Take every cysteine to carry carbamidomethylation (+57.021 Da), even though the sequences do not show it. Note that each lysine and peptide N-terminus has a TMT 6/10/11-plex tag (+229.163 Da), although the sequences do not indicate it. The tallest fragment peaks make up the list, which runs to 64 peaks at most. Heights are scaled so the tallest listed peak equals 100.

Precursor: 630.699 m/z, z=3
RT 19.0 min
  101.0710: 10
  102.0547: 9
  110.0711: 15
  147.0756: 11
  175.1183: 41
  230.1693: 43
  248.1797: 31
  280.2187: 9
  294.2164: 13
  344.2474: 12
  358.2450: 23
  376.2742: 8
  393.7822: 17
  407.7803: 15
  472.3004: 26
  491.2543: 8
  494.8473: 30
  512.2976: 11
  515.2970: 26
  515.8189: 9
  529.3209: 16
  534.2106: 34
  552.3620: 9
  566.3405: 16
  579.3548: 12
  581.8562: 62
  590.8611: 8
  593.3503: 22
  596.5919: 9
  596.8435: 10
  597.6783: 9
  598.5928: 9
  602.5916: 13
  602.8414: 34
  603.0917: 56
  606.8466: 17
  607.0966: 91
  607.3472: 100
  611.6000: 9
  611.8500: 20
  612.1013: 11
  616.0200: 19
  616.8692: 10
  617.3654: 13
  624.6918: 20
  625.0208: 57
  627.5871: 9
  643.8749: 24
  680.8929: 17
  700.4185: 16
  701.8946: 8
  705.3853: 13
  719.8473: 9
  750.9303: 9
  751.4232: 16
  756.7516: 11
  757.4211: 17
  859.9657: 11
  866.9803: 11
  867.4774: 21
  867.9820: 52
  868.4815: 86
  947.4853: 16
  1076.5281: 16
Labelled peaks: 175.1183 is y1, 491.2543 is y4, 705.3853 is y6, 947.4853 is y8, 1076.5281 is y9, 294.2164 is b1++, 358.2450 is b2++, 407.7803 is b3++, 472.3004 is b4++, 529.3209 is b5++, 593.3503 is b6++, 643.8749 is b7++, 700.4185 is b8++, 624.6918 is precursor-H2O+++, 625.0208 is precursor-NH3+++, 101.0710 is imm Q, 102.0547 is imm E, 230.1693 is intact tag
Peptide candidates: {"KQVENQTLTSQR": 0.99}
Molecular formula: C74[13C]8H142N22[15N]2O26
Explained intensity: 27%
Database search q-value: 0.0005
Organism: Danio rerio
Measured neutral mass: 1889.075 Da
Residues whose order the peaks leave open: T9-Q11

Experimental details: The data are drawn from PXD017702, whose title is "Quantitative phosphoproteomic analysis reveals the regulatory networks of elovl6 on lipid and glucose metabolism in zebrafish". Species sampled: Danio rerio. The sample: material: liver; extract: IMAC phosphopeptide enrichment; tmt mix: wild type and elovl6 knockout livers. The enzyme used for digestion was trypsin. Setup: Q Exactive Plus, HCD.